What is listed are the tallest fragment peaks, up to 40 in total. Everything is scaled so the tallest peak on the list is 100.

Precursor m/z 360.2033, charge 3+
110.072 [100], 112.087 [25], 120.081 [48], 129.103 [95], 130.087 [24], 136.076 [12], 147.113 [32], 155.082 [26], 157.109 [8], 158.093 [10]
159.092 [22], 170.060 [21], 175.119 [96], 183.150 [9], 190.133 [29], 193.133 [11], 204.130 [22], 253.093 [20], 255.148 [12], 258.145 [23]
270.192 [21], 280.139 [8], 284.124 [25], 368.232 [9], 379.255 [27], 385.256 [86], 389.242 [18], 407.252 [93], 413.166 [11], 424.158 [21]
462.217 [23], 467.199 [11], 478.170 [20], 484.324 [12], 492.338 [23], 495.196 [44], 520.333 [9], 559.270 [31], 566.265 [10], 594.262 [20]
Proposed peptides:
1) RLHLPGEEK [99%]
Formula: C47H79N15O14; Calculated monoisotopic mass: 1077.5931 Da; Matched intensity: 52%; Bonds covered: 5 of 8; Stretches of unproven order: R1-L2, G6-E8
Assignments:
110.07 → immonium H
112.09 → immonium R-NH3
129.10 → y1-H2O
130.09 → y1-NH3
147.11 → y1
204.13 → b3^2+
258.15 → y2-H2O
270.19 → b2
280.14 → y5^2+
284.12 → internal PGE
379.26 → a3
389.24 → b3-H2O
407.25 → b3
413.17 → internal PGEE
462.22 → y4
492.34 → a4
520.33 → b4
559.27 → y5

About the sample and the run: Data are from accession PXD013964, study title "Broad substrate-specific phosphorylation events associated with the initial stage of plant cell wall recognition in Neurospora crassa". The sample was sourced from Neurospora crassa. Sample details: strain: FGSC 2489; genotype: wild type; medium: Vogel's salts, pre-grown on 2% sucrose; treatment: D-xylose; dose: 2 mM; time: 2 minute. The proteins underwent trypsin digestion. Instrument = Q Exactive.